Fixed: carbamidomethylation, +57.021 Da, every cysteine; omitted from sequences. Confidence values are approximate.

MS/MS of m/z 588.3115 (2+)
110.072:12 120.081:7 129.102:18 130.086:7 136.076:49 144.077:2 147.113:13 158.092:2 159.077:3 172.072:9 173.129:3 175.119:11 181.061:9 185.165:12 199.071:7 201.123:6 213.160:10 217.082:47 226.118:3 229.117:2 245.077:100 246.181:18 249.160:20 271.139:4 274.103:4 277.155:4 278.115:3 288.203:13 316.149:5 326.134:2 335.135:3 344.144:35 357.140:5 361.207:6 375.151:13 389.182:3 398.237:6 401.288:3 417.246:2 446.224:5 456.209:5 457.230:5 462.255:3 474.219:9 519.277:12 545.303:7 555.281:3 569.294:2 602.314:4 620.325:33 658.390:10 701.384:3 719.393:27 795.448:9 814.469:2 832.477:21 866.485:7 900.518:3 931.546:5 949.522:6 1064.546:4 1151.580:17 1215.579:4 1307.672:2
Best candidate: DEVLVTGTDVK
Probability correct: 99%
Calculated monoisotopic mass: 1174.6081 Da; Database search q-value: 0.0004; Measured neutral mass: 1174.608 Da; Order not fixed by the main ion series: D1-E2
Peaks accounted for: 147.113 y1 | 246.181 y2 | 361.207 y3 | 462.255 y4 | 519.277 y5 | 620.325 y6 | 719.393 y7 | 832.477 y8 | 931.546 y9 | 245.077 b2 | 344.144 b3 | 457.230 b4 | 129.102 y1-H2O | 130.086 y1-NH3 | 602.314 y6-H2O | 701.384 y7-H2O | 814.469 y8-H2O | 326.134 b3-H2O | 217.082 a2 | 316.149 a3 | 159.077 internal-TG | 173.129 internal-VT-CO | 185.165 internal-VL-CO | 201.123 internal-VT | 213.160 internal-VL | 229.117 internal-EV | 274.103 internal-GTD | 375.151 internal-TGTD

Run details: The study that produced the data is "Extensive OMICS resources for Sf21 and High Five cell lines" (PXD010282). Species in the dataset: Spodoptera frugiperda and Trichoplusia ni. Sample details: strain: Sf21; material: cells; extract: tryptic peptides, high pH reversed-phase prefractionated; method: MaxQuant Andromeda peak list, HCD FTMS. For digestion, trypsin was used. Where isotope peaks gave a fragment's charge, it was converted to its singly charged m/z.